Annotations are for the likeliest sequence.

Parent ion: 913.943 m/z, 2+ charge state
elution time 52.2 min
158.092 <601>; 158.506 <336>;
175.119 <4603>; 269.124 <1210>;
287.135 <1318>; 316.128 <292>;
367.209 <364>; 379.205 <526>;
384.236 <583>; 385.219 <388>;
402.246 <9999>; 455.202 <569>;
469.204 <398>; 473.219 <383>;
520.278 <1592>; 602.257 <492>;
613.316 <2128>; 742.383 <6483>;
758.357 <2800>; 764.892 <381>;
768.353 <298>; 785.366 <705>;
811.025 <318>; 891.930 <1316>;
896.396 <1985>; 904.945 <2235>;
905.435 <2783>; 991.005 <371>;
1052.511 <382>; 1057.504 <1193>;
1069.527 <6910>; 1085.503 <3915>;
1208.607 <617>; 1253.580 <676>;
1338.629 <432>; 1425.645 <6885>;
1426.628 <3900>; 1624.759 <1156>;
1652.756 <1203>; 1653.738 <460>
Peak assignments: 175.119 [y1] | 402.246 [y3] | 742.383 [y7] | 1069.527 [y10] | 613.316 [y11++] | 287.135 [b3] | 473.219 [b4] | 602.257 [b5] | 758.357 [b6] | 1085.503 [b9] | 1253.580 [b11] | 1425.645 [b13] | 1652.756 [b15] | 158.092 [y1-NH3] | 384.236 [y3-H2O] | 385.219 [y3-NH3] | 1052.511 [y10-NH3] | 1208.607 [y11-NH3] | 269.124 [b3-H2O] | 455.202 [b4-H2O] | 768.353 [b14-H2O++] | 1057.504 [a9] | 904.945 [parent-H2O++] | 905.435 [parent-NH3++] | 316.128 [internal WE] | 469.204 [internal PAGDQ]
Candidate sequences:
  ASQWERPTEPAGDQVR (99%)
Cleavages seen: 8 of 15

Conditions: Taxon: Nematostella vectensis. The protease here was trypsin. Acquisition: HCD on Q Exactive.